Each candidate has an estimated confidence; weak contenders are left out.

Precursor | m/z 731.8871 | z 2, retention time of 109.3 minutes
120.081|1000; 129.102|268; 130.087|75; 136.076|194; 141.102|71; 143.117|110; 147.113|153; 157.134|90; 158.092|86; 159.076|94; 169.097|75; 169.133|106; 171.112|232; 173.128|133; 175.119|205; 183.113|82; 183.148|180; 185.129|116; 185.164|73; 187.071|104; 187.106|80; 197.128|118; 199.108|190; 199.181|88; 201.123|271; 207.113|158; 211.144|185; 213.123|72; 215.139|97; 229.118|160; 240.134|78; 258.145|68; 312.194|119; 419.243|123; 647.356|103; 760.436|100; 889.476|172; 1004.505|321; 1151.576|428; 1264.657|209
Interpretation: TPLFDQ(+0.98)IIDMLR
Match confidence: 0.99
Modifications: deamidation on Q6 | Elemental formula: C66H107N15O20S | Intensity explained: 62% | Backbone bonds with an ion: 8 of 11 | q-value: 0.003 | Observed mass: 1461.760 Da | Residues whose order the peaks leave open: T1-P2, I8-D9, M10-L11
Fragment annotation:
- immonium F, 120.081
- y9, 1151.576
- y8, 1004.505
- int ID-28, 201.123
- a2, 171.112
- y10, 1264.657
- y1, 175.119
- b2, 199.108
- int PL, 211.144
- int PL-28, 183.148
- y7, 889.476
- int ID, 229.118
- y3, 419.243
- b3, 312.194
- y5, 647.356
- y6, 760.436
- y1-17, 158.092

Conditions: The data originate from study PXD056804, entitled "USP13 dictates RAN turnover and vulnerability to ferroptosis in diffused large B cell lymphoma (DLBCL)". In terms of species, the sample is from Homo sapiens. Recorded for this sample: strain: HEK293T; material: cells; genotype: USP13 overexpression; medium: DMEM with 10% fetal bovine serum; time: 48 h after transfection. Proteolysis was carried out with trypsin. Tandem mass spectra were obtained on Q Exactive by means of HCD fragmentation.